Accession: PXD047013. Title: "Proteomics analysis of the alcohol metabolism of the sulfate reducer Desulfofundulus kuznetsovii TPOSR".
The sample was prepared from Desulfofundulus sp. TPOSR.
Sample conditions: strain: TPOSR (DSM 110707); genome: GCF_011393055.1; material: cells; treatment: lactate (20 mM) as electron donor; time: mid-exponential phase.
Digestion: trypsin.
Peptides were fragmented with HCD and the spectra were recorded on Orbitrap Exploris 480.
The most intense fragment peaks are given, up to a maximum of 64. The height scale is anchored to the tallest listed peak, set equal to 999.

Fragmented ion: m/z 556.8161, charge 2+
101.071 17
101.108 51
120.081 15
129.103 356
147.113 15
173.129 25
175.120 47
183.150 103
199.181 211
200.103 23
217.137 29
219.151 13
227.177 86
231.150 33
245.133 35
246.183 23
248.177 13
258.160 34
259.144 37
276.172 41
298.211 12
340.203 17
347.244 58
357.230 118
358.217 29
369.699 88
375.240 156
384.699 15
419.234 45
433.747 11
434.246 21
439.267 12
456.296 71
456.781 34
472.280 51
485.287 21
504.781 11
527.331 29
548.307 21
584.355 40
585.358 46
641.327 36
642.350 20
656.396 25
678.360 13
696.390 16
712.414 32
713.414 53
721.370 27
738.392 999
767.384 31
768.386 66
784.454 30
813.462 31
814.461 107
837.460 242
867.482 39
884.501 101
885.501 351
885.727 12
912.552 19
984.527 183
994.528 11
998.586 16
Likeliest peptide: KFVPAD[Dehydrated]GGLAR
P(correct): 80%
Neutral mass: 1111.618 Da
What each peak is:
* 101.108 = a1
* 120.081 = immonium F
* 175.120 = y1
* 248.177 = a2
* 258.160 = b2-H2O
* 259.144 = b2-NH3
* 276.172 = b2
* 347.244 = a3
* 357.230 = b3-H2O
* 358.217 = b3-NH3
* 369.699 = y8^2
* 375.240 = b3
* 419.234 = y9^2
* 434.246 = b9^2
* 548.307 = prec-NH3^2
* 721.370 = y8-NH3
* 738.392 = y8
* 837.460 = y9
* 867.482 = b9
* 984.527 = y10